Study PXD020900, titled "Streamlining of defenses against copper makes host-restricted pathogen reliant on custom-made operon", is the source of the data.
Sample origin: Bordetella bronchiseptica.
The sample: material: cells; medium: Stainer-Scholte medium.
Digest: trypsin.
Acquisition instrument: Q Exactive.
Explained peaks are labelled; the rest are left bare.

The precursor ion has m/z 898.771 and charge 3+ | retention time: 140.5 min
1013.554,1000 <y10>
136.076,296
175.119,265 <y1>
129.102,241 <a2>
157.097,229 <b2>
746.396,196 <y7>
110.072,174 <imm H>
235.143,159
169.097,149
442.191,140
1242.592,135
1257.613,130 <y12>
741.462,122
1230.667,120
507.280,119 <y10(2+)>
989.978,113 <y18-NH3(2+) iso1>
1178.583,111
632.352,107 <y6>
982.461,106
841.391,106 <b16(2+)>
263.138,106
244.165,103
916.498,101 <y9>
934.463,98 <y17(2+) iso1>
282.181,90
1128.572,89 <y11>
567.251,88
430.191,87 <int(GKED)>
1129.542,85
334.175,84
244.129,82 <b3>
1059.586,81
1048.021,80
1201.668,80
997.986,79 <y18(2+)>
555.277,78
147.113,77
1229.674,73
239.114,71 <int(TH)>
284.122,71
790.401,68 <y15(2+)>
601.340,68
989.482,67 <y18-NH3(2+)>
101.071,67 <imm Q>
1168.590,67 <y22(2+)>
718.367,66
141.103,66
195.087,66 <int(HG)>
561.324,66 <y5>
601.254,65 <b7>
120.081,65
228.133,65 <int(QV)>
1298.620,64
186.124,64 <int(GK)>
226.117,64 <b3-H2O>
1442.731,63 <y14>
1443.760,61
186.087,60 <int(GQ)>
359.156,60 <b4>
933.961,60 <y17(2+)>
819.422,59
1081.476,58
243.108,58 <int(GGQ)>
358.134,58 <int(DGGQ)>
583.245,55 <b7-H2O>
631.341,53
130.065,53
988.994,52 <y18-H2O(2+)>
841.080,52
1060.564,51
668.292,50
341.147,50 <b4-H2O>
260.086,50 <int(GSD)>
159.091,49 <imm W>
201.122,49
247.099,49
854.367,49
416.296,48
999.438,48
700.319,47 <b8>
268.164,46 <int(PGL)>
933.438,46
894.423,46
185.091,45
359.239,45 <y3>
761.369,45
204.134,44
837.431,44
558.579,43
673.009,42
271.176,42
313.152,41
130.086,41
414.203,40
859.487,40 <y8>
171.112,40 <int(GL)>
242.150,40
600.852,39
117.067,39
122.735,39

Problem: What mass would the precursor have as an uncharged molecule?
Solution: 2693.291 Da, i.e. (m/z − 1.00728) × 3.

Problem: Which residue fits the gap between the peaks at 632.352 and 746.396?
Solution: They sit 114.044 apart, and that matches asparagine (N) (residue mass 114.043).

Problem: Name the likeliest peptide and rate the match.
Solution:
1. VGSDGGQVQWTHGKEDPGLNAAMLAR - near certain

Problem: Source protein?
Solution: NlpB/DapX lipoprotein domain protein (L490_1485, A0ABR4RCK1), residues 206 to 231.